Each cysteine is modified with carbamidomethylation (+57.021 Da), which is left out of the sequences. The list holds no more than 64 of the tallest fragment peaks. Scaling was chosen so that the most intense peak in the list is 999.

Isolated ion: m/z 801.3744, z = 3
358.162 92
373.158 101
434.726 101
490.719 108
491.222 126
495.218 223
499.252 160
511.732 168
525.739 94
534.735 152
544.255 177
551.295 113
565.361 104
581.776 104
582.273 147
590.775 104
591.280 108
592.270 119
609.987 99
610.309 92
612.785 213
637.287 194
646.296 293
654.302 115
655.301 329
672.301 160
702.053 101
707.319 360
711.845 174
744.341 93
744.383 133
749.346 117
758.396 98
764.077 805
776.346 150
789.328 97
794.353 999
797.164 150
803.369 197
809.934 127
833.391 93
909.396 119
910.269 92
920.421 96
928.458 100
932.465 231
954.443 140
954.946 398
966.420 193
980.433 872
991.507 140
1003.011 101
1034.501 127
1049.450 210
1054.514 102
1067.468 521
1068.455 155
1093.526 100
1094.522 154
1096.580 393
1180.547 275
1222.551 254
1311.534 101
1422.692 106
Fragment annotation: y4 (544.255); y5 +Y (707.319); y7 +WS (980.433); y7^2 (490.719); y8 +L (1093.526); y9 +E (1222.551); y16^2 (954.443); b3 +EID (358.162); b4 +H (495.218); b5 +P (592.270); b8 +TTD (909.396); b9 +G (966.420); b10 +T (1067.468); b11 +L (1180.547); b11^2 (590.775); b12^2 +E (655.301); b13 +L (1422.692); b13^2 (711.845); b7-H2O (776.346); b10-H2O (1049.450); b11-H2O^2 (581.776); b12-H2O^2 (646.296); y7^2+i (491.222); b11-H2O^2+i (582.273); b11^2+i (591.280)
Sequences that fit:
1. EIDHPTTDGTLELWSYEMHK, probability 0.99
Modified residues: none | Precursor error: +4.9 ppm | Intensity explained: 43% | Cleavages seen: 11 of 19 | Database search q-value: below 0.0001 | Measured neutral mass: 2401.101 Da | Residues whose order the peaks leave open: E1-D3, T6-D8, W14-S15, E17-K20

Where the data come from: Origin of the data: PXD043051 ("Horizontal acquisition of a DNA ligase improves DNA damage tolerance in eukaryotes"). This sample is of Adineta vaga origin. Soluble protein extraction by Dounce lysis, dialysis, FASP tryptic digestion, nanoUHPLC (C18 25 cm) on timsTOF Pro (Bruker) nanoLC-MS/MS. Conditions of this sample: material: whole animal soluble protein extract. Enzyme: trypsin. The instrument in this experiment was timsTOF Pro.